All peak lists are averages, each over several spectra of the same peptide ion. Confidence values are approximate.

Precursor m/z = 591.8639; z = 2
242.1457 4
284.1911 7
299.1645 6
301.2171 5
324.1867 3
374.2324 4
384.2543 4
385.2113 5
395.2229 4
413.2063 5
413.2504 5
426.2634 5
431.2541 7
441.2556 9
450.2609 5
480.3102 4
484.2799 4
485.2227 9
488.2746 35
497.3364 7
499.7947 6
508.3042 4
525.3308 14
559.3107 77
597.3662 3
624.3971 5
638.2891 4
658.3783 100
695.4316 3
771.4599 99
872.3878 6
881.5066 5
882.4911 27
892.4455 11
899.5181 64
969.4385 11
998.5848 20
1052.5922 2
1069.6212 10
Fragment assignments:
| m/z | ion |
|---|---|
| 374.2324 | y4 |
| 431.2541 | y5 +G |
| 488.2746 | y6 +G |
| 559.3107 | y7 +A |
| 658.3783 | y8 +V |
| 771.4599 | y9 +L |
| 899.5181 | y10 +Q |
| 450.2609 | y10++ |
| 998.5848 | y11 +V |
| 499.7947 | y11++ |
| 1069.6212 | y12 +A |
| 284.1911 | b3 +LAV |
| 525.3308 | b5 +QL |
| 624.3971 | b6 +V |
| 695.4316 | b7 +A |
| 882.4911 | y10-NH3 |
| 1052.5922 | y12-NH3 |
| 395.2229 | b4-NH3 |
| 508.3042 | b5-NH3 |
| 497.3364 | a5 |
| 242.1457 | internal QL |
| 299.1645 | internal AVQ |
Sequence: LAVQLVAGGGGIK
How sure: confident
Not ruled out: nothing close
PTMs: none | Chemical formula: C53H95N15O15 | Intensity explained: 84% | Bond coverage: 9 of 12 | Residues the ladder does not order: G10-K13

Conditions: Organism(s): Zea mays. How were the ions fragmented? By CID.